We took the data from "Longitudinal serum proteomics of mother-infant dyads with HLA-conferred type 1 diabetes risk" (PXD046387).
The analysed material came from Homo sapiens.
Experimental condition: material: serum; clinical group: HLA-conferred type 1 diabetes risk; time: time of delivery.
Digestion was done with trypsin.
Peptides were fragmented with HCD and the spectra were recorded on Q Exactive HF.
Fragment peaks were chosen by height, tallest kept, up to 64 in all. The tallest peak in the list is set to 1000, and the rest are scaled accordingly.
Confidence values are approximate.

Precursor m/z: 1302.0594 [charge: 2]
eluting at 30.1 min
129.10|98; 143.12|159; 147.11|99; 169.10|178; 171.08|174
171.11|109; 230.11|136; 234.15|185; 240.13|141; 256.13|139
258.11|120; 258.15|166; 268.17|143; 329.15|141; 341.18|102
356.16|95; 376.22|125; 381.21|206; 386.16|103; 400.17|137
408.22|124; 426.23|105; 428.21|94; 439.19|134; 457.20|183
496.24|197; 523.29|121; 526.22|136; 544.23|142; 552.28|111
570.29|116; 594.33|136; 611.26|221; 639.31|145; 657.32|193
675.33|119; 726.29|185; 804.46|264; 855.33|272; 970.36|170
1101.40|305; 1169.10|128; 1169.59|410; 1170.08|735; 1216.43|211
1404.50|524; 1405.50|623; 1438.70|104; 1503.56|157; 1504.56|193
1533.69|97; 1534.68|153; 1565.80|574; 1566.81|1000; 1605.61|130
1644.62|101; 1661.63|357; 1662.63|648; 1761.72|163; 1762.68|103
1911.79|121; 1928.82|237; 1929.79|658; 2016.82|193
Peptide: GISTSAASPAVGTVGMDMDEDDDFSK
Assignment confidence: 99%
Modifications: none
Molecular formula: C106H167N27O45S2
Explained intensity: 47%
Bond coverage: 16 of 25
Source protein: Apolipoprotein B-100 (APOB, P04114)
Protein's organism: Homo sapiens
Neutral mass: 2602.104 Da
Residues the ladder does not order: G1-I2, T4-S8, P9-V11, G12-T13, G15-M16
Marked peaks: 129.10 -> y1-H2O, 143.12 -> a2, 147.11 -> y1, 171.11 -> b2, 230.11 -> SAA internal, 234.15 -> y2, 240.13 -> b3-H2O, 256.13 -> ASP internal, 258.15 -> b3, 268.17 -> PAV internal, 341.18 -> b4-H2O, 381.21 -> y3, 426.23 -> PAVGT internal, 428.21 -> b5-H2O, 496.24 -> y4, 570.29 -> b7-H2O, 611.26 -> y5, 657.32 -> b8-H2O, 675.33 -> b8, 726.29 -> y6, 855.33 -> y7, 970.36 -> y8, 1101.40 -> y9, 1216.43 -> y10, 1404.50 -> y12, 1405.50 -> y12 13C, 1503.56 -> y13, 1504.56 -> y13 13C, 1644.62 -> y15-NH3, 1661.63 -> y15, 1662.63 -> y15 13C